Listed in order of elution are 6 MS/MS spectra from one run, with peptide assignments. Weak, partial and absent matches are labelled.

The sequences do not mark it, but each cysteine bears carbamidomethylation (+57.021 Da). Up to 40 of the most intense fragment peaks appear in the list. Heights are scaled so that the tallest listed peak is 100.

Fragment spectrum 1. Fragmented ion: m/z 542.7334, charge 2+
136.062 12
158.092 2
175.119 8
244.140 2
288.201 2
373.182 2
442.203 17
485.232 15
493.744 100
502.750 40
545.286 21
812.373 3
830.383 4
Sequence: RSES(+79.97)PCLR
Match confidence: secure, 99%
Also possible: none close
Monoisotopic mass: 1083.4532 Da; Share of listed intensity explained: 71%; Source protein: DNA-binding protein SATB2 (SATB2, Q9UPW6)
Fragment assignments: [(175.119, "y1"), (288.201, "y2"), (545.286, "y4"), (244.140, "b2"), (373.182, "b3"), (158.092, "y1-NH3"), (830.383, "y7-H3PO4"), (442.203, "b4-H3PO4"), (812.373, "b7-H3PO4"), (493.744, "prec-H3PO4^2")]

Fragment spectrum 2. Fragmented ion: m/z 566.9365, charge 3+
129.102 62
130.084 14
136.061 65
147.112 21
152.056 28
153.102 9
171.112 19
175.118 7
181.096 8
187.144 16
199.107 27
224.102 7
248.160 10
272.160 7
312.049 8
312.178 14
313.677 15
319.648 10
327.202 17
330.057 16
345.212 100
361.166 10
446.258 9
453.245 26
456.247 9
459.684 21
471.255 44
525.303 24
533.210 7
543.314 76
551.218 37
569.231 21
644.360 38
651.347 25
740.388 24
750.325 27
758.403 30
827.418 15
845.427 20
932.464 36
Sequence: KSVSS(+79.97)PTSSNTPTPTK
Match confidence: favoured, 65%
Also possible: KS(+79.97)VSSPTSSNTPTPTK (outside chance, 20%); KSVS(+79.97)SPTSSNTPTPTK (outside chance, 15%)
The peaks do not settle the modification site.
Source protein: Cytospin-B (SPECC1, Q5M775)
Fragment assignments (first sequence): [(147.112, "y1"), (248.160, "y2"), (345.212, "y3"), (446.258, "y4"), (543.314, "y5"), (272.160, "y5^2"), (644.360, "y6"), (758.403, "y7"), (845.427, "y8"), (932.464, "y9"), (569.231, "b5"), (129.102, "y1-H2O"), (130.084, "y1-NH3"), (327.202, "y3-H2O"), (525.303, "y5-H2O"), (313.677, "y6-H2O^2"), (740.388, "y7-H2O"), (827.418, "y8-H2O"), (199.107, "b2-NH3"), (471.255, "b5-H3PO4"), (551.218, "b5-H2O")]

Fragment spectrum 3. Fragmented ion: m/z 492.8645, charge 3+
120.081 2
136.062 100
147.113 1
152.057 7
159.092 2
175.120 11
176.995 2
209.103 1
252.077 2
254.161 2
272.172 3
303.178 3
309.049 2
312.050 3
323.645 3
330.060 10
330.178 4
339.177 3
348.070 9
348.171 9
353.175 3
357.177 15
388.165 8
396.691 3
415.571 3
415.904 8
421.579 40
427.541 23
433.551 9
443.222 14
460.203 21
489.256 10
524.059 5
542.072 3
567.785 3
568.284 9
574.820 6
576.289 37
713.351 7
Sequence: S(+79.97)RS(+79.97)TTAHSWQR
Match confidence: uncertain, 50%
Also possible: S(+79.97)RST(+79.97)TAHSWQR (outside chance, 35%); SRS(+79.97)T(+79.97)TAHSWQR (outside chance, 5%)
The peaks do not settle the modification site.
Source protein: G patch domain-containing protein 8 (GPATCH8, Q9UKJ3)
Fragment assignments (first sequence): [(175.120, "y1"), (303.178, "y2"), (489.256, "y3"), (576.289, "y4"), (713.351, "y5"), (357.177, "y5^2"), (443.222, "y7^2"), (348.171, "y5-H2O^2"), (460.203, "prec-H3PO4^3"), (159.092, "imm. W")]

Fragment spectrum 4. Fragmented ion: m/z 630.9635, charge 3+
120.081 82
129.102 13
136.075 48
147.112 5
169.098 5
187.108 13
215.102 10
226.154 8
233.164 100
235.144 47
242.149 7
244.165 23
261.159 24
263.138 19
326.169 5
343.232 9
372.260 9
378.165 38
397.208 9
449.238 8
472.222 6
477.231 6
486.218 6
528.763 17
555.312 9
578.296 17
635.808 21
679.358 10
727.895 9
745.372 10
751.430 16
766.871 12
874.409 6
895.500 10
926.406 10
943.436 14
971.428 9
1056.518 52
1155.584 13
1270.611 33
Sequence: FIYVDVLS(+79.97)EDEEKPK
Match confidence: secure, 99%
Also possible: none close
Monoisotopic mass: 1889.8700 Da; Share of listed intensity explained: 85%; Source protein: SAM and SH3 domain-containing protein 1 (SASH1, O94885)
Fragment assignments: [(147.112, "y1"), (244.165, "y2"), (372.260, "y3"), (745.372, "y6"), (874.409, "y7"), (261.159, "b2"), (129.102, "y1-H2O"), (226.154, "y2-H2O"), (242.149, "y4-H2O^2"), (943.436, "y8-H3PO4"), (472.222, "y8-H3PO4^2"), (1056.518, "y9-H3PO4"), (528.763, "y9-H3PO4^2"), (1155.584, "y10-H3PO4"), (578.296, "y10-H3PO4^2"), (1270.611, "y11-H3PO4"), (635.808, "y11-H3PO4^2"), (766.871, "y13-H3PO4^2"), (233.164, "a2"), (187.108, "internal VD-CO"), (215.102, "internal VD"), (235.144, "internal YV-CO"), (263.138, "internal YV"), (378.165, "internal YVD"), (477.231, "internal YVDV"), (120.081, "imm. F"), (136.075, "imm. Y")]

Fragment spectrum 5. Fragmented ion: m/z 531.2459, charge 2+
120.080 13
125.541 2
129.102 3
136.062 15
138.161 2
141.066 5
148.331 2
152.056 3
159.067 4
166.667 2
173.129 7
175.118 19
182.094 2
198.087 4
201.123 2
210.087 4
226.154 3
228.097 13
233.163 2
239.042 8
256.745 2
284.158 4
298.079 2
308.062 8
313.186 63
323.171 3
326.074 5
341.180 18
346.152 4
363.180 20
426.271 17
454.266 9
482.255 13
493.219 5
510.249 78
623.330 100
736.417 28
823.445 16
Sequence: S(+79.97)ASLLFGMR
Match confidence: secure, 99%
Also possible: none close
Monoisotopic mass: 1060.4777 Da; Share of listed intensity explained: 73%; Source protein: Amyloid beta precursor protein binding family B member 1 (APBB1, O00213)
Fragment assignments: [(175.118, "y1"), (363.180, "y3"), (510.249, "y4"), (623.330, "y5"), (736.417, "y6"), (823.445, "y7"), (239.042, "b2"), (326.074, "b3"), (346.152, "y3-NH3"), (493.219, "y4-NH3"), (141.066, "b2-H3PO4"), (228.097, "b3-H3PO4"), (308.062, "b3-H2O"), (341.180, "b4-H3PO4"), (454.266, "b5-H3PO4"), (298.079, "a3"), (482.255, "prec-H3PO4^2"), (173.129, "internal SL-CO"), (201.123, "internal SL"), (120.080, "imm. F")]

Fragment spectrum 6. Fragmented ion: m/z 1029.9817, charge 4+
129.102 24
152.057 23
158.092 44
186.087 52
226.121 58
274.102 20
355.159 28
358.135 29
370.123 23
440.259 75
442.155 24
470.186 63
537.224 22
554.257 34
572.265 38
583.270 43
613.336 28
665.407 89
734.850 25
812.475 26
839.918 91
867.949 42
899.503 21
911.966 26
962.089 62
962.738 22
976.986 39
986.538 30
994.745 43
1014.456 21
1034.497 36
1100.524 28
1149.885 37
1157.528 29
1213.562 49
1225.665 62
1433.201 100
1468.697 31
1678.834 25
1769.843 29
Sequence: NAGDTLPQEDLPLTKPEMFENPLY(+79.97)GS(+79.97)LSSFPKPAPR
Match confidence: probable, 90%
Also possible: none close
Monoisotopic mass: 4115.8993 Da; Share of listed intensity explained: 66%; Source protein: Phosphatidylinositol 3,4,5-trisphosphate 5-phosphatase 1 (INPP5D, Q92835)
Fragment assignments: [(440.259, "y4"), (665.407, "y6"), (812.475, "y7"), (899.503, "y8"), (986.538, "y9"), (186.087, "b2"), (358.135, "b4"), (572.265, "b6"), (1225.665, "y12-H3PO4"), (613.336, "y12-H3PO4^2"), (1468.697, "y13-H3PO4"), (734.850, "y13-H3PO4^2"), (1678.834, "y15-H3PO4"), (839.918, "y15-H3PO4^2"), (1100.524, "y19-H3PO4^2"), (1213.562, "y21-H3PO4^2"), (1433.201, "y25-H3PO4^2"), (442.155, "b5-NH3"), (554.257, "b6-H2O"), (158.092, "a2"), (274.102, "internal GDT"), (355.159, "internal PQE"), (470.186, "internal PQED"), (583.270, "internal PQEDL")]

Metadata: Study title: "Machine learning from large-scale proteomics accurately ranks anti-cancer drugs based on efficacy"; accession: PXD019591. This sample is of Homo sapiens origin. Experimental condition: material: cancer cell line. Proteins were subjected to digestion with trypsin. Data were collected on Q Exactive Plus.